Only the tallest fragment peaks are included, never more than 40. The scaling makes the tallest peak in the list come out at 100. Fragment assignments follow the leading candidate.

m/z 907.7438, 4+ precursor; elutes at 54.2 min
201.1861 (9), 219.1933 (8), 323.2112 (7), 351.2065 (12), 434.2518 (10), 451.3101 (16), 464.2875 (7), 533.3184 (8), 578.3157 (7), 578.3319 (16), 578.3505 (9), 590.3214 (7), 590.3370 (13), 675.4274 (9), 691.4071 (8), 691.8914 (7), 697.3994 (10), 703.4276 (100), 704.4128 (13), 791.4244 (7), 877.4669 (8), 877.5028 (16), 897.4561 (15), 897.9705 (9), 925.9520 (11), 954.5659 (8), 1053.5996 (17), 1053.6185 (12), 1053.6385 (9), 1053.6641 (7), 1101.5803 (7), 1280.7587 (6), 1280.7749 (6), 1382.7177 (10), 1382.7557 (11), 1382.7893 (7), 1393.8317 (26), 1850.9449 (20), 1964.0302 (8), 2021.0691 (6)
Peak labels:
b4 703.4276
b11 1393.8317
y16 1850.9449
int PPGVLN 578.3319
y5 877.5028
y1 451.3101
y15²⁺ 897.4561
b3 590.3370
b8 1053.6185
int PPGV 351.2065
y16²⁺ 925.9520
y10 1382.7557
b1 434.2518
y15²⁺ 13C 897.9705
a4 675.4274
b2 533.3184
y17 1964.0302
b7 954.5659
y13²⁺ 791.4244
int PPGVL 464.2875
y8-NH3²⁺ 578.3157
y7 1101.5803
y10²⁺ 691.8914
y18 2021.0691
b10 1280.7587
Match: [iTRAQ8plex]-EVGLPPGVLNILTGLGPDAGAPLASHPDVDK[iTRAQ8plex] (99%)
Mods: an iTRAQ 8-plex tag on the N-terminus and an iTRAQ 8-plex tag on K31
Formula: C149[13C]14H267N41[15N]2O49
Calculated monoisotopic mass: 3627.0133 Da
Mass error: -18.5 ppm
Matched intensity: 73%
Organism: Arachis hypogaea

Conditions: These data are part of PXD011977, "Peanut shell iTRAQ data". The sample derives from Arachis hypogaea. The sample: run type: fraction series; material: shell; extract: high-pH reversed-phase peptide fraction; itraq channels: mixed treatment conditions. The sample was digested using trypsin. Instrument used: TripleTOF 5600.